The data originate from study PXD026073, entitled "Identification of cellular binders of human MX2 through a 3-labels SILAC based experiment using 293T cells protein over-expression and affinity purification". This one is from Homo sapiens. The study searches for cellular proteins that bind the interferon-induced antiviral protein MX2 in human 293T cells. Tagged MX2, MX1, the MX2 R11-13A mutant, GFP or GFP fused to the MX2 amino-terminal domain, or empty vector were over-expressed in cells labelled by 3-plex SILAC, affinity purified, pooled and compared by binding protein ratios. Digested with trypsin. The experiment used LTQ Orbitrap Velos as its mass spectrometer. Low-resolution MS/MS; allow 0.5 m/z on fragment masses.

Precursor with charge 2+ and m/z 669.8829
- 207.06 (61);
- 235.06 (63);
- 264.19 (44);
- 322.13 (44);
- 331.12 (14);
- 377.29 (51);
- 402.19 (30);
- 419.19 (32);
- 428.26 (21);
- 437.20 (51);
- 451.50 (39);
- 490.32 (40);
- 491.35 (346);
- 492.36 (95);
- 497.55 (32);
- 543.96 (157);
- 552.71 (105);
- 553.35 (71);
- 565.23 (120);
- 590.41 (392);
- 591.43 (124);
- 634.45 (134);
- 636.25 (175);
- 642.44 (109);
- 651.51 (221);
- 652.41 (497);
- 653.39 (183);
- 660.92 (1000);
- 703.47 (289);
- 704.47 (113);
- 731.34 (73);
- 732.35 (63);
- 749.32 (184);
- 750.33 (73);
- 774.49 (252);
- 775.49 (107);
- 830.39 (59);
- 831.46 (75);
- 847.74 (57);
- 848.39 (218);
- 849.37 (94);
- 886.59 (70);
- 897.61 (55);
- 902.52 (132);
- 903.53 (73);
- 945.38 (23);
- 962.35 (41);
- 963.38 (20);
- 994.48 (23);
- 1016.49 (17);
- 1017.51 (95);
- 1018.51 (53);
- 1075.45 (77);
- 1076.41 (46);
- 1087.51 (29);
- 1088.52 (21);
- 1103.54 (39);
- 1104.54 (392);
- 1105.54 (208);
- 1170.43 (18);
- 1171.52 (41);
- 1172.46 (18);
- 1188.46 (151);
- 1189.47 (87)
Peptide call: AYSDQAIVNLLK[+4.0251], probability 0.99
Modifications: a SILAC label on K12
Elemental formula: C60H95[2H]4N15O19
Share of listed intensity explained: 79%
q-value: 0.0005
Protein: Stalled ribosome sensor GCN1 (GCN1, Q92616)
Location: 2610-2621
Organism: Homo sapiens
Observed mass: 1337.751 Da
Residues the ladder does not order: none
Marked peaks:
| m/z | ion |
|---|---|
| 207.06 | a2 |
| 235.06 | b2 |
| 264.19 | y2 |
| 322.13 | b3 |
| 377.29 | y3 |
| 419.19 | b4-H2O |
| 437.20 | b4 |
| 491.35 | y4 |
| 492.36 | y4 iso1 |
| 543.96 | y10-H2O^2+ |
| 552.71 | y10^2+ |
| 565.23 | b5 |
| 590.41 | y5 |
| 591.43 | y5 iso1 |
| 634.45 | y11^2+ |
| 636.25 | b6 |
| 660.92 | precursor-H2O^2+ |
| 703.47 | y6 |
| 704.47 | y6 iso1 |
| 731.34 | b7-H2O |
| 749.32 | b7 |
| 750.33 | b7 iso1 |
| 774.49 | y7 |
| 775.49 | y7 iso1 |
| 830.39 | b8-H2O |
| 831.46 | b8-NH3 |
| 848.39 | b8 |
| 849.37 | b8 iso1 |
| 902.52 | y8 |
| 903.53 | y8 iso1 |
| 945.38 | b9-NH3 |
| 962.35 | b9 |
| 963.38 | b9 iso1 |
| 1017.51 | y9 |
| 1018.51 | y9 iso1 |
| 1075.45 | b10 |
| 1076.41 | b10 iso1 |
| 1087.51 | y10-NH3 |
| 1088.52 | y10-NH3 iso1 |
| 1104.54 | y10 |
| 1105.54 | y10 iso1 |
| 1171.52 | b11-NH3 |
| 1172.46 | b11-NH3 iso1 |
| 1188.46 | b11 |
| 1189.47 | b11 iso1 |